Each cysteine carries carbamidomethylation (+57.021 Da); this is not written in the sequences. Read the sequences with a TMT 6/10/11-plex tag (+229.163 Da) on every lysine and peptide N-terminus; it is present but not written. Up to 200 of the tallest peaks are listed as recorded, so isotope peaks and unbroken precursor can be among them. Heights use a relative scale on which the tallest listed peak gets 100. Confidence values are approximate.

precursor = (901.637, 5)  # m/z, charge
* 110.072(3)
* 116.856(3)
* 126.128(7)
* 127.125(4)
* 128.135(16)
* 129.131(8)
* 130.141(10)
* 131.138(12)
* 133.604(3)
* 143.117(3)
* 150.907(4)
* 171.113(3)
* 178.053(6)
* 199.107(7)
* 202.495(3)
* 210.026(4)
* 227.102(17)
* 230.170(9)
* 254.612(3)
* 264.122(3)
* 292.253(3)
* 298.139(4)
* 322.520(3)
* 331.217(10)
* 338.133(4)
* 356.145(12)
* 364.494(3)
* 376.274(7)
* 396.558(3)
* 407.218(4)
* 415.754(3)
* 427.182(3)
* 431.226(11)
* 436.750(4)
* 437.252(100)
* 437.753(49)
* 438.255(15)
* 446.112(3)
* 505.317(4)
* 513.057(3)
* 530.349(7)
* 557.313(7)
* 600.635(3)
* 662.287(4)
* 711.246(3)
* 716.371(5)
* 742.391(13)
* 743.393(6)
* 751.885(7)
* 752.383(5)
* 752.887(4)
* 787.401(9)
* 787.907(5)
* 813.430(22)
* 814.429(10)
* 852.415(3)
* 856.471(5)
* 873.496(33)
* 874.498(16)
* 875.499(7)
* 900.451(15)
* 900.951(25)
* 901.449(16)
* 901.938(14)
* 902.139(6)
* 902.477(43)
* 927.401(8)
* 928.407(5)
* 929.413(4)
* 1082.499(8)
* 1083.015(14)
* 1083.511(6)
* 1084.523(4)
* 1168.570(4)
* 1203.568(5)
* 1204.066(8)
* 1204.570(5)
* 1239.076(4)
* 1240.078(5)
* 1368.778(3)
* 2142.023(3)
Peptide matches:
1) TPEGQAPEEIIMDQHEEIEAVEPEASAEQVDPRDEK, 0.90
PTMs: only the fixed ones; Molecular formula: C185[13C]8H305N47[15N]2O72S; Calculated monoisotopic mass: 4503.1641 Da; Intensity explained: 65%; Backbone bonds with an ion: 14 of 35; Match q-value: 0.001; Observed mass: 4503.149 Da; Stretches of unproven order: P2-E3, G4-Q5, P7-E9, I10-E17, I18-E19, V21-E22, P23-E24, S26-D31, P32-D34
Marked peaks: 376.27 -> y1, 505.32 -> y2, 873.50 -> y5, 437.25 -> y5^2, 751.89 -> y11^2, 787.40 -> y12^2, 600.64 -> y14^3, 331.22 -> b1, 557.31 -> b3, 742.39 -> b5, 813.43 -> b6, 1168.57 -> b9, 1082.50 -> b17^2, 1203.57 -> b19^2, 1239.08 -> b20^2, 856.47 -> y5-NH3, 143.12 -> internal AV-CO, 171.11 -> internal AV, 199.11 -> internal PE-CO, 227.10 -> internal PE, 298.14 -> internal APE, 338.13 -> internal PEE-H2O, 356.15 -> internal PEE, 427.18 -> internal APEE, 110.07 -> imm. H, 230.17 -> whole tag, 126.13 -> reporter, 127.13 -> reporter, 128.14 -> reporter, 129.13 -> reporter, 130.14 -> reporter, 131.14 -> reporter, 437.75 -> y5^2 iso1, 438.26 -> y5^2 iso2, 743.39 -> b5 iso1, 752.38 -> y11^2 iso1, 752.89 -> y11^2 iso2, 787.91 -> y12^2 iso1, 814.43 -> b6 iso1, 874.50 -> y5 iso1, 875.50 -> y5 iso2, 1204.07 -> b19^2 iso1, 1204.57 -> b19^2 iso2

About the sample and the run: Digestion enzyme: trypsin.